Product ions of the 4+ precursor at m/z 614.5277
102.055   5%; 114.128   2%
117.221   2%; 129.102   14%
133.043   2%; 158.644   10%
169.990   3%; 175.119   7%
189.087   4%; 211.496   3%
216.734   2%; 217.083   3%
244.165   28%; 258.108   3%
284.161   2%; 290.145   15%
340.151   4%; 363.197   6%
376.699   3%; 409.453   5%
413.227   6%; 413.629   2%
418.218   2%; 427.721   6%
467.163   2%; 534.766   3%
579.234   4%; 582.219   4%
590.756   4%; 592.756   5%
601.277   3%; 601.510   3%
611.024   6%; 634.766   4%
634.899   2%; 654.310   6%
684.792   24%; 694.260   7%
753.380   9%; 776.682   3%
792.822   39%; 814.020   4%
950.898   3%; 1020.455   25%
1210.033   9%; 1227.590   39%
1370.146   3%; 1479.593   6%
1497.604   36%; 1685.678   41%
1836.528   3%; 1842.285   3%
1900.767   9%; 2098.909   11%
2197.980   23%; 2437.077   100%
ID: QEVAKDVTSETSC[Carbamidomethyl]PTKDSSDDR
Certainty: very high, 99%
Modifications: carbamidomethylation on C13; Monoisotopic mass: 2454.0816 Da; Precursor error: +0.0 ppm; Share of listed intensity explained: 44%; Backbone bonds with an ion: 10 of 21; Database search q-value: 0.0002; Source protein: PDZ domain-containing protein 8 (PDZD8, Q8NEN9); Location: 655-676; Protein's organism: Homo sapiens; Precursor neutral mass: 2454.082 Da
Marked peaks:
mz,ion
102.055,E immonium
133.043,C(cam) immonium
175.119,y1
189.087,internal TS
217.083,internal SE
258.108,b2
290.145,y2
340.151,b3-NH3
376.699,b7-H2O 2+
579.234,y5
654.310,b6-NH3
694.260,y6
753.380,b7-NH3
792.822,y14 2+
1020.455,y9
1479.593,y13-H2O
1497.604,y13
1685.678,y15
2098.909,y19
2197.980,y20

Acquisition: In terms of species, the sample is from Homo sapiens. The proteins underwent trypsin digestion. The peptides were measured on Q Exactive Plus. Multiply charged fragments may be listed at their singly charged m/z, since the data were charge-deconvoluted.